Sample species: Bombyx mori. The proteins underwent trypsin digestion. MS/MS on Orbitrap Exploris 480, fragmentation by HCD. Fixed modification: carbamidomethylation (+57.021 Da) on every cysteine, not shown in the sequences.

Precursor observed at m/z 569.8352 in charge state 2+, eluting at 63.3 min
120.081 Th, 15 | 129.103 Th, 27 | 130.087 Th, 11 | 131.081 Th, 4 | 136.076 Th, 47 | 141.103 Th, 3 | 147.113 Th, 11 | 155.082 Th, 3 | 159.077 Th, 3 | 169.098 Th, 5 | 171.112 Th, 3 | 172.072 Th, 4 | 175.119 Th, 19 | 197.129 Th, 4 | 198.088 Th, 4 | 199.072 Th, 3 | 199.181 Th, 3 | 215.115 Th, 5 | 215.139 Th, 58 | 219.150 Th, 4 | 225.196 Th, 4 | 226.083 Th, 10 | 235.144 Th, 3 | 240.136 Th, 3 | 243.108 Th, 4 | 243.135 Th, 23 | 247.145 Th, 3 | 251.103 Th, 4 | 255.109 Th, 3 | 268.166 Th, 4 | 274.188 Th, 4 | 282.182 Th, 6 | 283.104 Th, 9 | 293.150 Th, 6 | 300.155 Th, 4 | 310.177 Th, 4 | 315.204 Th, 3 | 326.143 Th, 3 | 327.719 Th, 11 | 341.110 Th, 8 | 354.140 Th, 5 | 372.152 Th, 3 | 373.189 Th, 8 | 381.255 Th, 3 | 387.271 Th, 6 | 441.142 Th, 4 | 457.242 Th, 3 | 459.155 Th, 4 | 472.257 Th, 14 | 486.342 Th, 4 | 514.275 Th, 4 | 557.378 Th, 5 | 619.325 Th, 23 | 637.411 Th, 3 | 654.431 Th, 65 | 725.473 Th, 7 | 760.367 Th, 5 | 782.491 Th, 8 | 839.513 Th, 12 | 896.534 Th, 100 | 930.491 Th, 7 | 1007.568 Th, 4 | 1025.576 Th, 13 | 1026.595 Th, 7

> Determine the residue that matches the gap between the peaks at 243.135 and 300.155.
The spacing comes out at 57.020. That corresponds to glycine (G), residue mass 57.021.

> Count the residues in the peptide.
Residues: 12.

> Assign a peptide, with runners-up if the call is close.
LEGGGAPAVLVR
Chance of being right: 99%
Alternative assignments: none

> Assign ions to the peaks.
AP-CO internal = 141.10 | AP internal = 169.10 | AV internal = 171.11 | GGG internal = 172.07 | y1 = 175.12 | a2 = 215.14 | APA internal = 240.14 | GGGA internal = 243.11 | b2 = 243.14 | PAV internal = 268.17 | y2 = 274.19 | b3 = 300.16 | y6²⁺ = 327.72 | y3 = 387.27 | y4 = 486.34 | y5 = 557.38 | y6-NH3 = 637.41 | y6 = 654.43 | y7 = 725.47 | y8 = 782.49 | y9 = 839.51 | y10 = 896.53 | y11-H2O = 1007.57 | y11 = 1025.58

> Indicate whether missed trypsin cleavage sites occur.
None present.